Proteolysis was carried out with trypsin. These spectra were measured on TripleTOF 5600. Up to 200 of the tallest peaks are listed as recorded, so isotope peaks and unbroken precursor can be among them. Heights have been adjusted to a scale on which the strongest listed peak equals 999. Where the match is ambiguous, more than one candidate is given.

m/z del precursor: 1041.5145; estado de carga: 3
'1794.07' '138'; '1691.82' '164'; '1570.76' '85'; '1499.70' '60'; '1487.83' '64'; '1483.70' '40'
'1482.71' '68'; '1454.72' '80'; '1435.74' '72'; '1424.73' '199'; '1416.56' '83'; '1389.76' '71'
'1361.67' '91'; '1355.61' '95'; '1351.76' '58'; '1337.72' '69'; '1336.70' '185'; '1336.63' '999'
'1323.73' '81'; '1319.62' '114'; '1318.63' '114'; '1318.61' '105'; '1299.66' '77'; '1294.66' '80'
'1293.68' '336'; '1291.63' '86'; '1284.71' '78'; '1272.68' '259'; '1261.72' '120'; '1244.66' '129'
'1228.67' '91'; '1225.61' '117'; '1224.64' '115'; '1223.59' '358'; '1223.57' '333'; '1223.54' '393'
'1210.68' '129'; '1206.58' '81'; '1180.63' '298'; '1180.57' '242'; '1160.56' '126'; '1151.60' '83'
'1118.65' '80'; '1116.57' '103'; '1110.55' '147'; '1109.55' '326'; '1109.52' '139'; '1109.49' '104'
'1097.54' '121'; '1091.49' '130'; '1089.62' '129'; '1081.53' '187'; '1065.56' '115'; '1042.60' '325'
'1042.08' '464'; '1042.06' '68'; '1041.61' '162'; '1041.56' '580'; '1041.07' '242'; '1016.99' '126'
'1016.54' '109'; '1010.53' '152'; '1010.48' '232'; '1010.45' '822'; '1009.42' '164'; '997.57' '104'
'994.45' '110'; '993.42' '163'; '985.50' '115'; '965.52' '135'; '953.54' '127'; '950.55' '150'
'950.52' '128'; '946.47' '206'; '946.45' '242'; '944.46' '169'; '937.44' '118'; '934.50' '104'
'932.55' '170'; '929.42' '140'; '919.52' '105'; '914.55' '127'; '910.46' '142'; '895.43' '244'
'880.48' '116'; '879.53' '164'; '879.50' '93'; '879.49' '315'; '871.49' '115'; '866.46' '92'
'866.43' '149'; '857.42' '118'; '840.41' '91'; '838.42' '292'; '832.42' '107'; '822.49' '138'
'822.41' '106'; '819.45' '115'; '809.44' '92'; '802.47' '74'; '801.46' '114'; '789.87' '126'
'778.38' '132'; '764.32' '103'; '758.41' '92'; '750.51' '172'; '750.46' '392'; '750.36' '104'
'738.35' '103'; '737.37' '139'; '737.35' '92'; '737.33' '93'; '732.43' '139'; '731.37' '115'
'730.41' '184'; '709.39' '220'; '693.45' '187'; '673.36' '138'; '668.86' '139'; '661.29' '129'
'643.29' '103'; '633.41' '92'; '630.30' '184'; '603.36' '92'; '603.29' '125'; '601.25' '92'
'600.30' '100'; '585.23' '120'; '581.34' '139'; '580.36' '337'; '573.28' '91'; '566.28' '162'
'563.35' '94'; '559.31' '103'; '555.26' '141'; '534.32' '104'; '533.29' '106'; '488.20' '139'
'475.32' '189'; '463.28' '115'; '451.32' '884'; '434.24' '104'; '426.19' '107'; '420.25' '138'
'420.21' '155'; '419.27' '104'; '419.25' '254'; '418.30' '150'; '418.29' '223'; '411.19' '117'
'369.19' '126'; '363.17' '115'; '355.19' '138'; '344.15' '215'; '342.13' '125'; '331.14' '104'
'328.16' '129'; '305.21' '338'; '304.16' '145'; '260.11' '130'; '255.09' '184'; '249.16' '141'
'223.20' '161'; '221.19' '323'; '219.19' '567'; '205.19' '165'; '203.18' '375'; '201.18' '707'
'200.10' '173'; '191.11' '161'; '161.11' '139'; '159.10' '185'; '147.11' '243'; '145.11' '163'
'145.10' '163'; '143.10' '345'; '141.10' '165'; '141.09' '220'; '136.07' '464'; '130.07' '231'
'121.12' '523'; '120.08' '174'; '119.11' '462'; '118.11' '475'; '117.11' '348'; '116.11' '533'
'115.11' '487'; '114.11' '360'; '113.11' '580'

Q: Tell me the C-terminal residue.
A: K = lysine.

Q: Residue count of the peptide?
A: It has 23 residues.

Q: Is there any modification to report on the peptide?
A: Yes, this peptide has an iTRAQ 8-plex tag on the N-terminus, oxidation on M2 and an iTRAQ 8-plex tag on K23.

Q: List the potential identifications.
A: [iTRAQ8plex]-NM[Oxidation]GNTGDVNLYAQMIDDAEGLEK[iTRAQ8plex]
Probability correct: 0.99

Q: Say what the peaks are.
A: 113.11 (reporter ion) | 114.11 (reporter ion) | 115.11 (reporter ion) | 116.11 (reporter ion) | 117.11 (reporter ion) | 118.11 (reporter ion) | 119.11 (reporter ion) | 121.12 (reporter ion) | 136.07 (immonium Y) | 305.21 (tag ion) | 451.32 (y_1) | 533.29 (y_7++) | 580.36 (y_2) | 673.36 (b_4-CH4SO) | 693.45 (y_3) | 737.35 (b_4) | 750.46 (y_4) | 838.42 (b_5) | 879.50 (y_5) | 895.43 (b_6) | 932.55 (y_6-H2O) | 946.45 (b_7-CH4SO) | 950.55 (y_6) | 993.42 (b_7-NH3) | 1010.45 (b_7) | 1065.56 (y_7) | 1081.53 (a_8) | 1091.49 (b_8-H2O) | 1109.52 (b_8) | 1223.57 (b_9) | 1293.68 (y_9) | 1318.63 (b_10-H2O) | 1336.63 (b_10) | 1424.73 (y_10) | 1482.71 (b_11-NH3) | 1499.70 (b_11) | 1570.76 (b_12)

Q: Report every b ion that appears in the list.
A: b4, b5, b6, b7, b8, b9, b10, b11 and b12.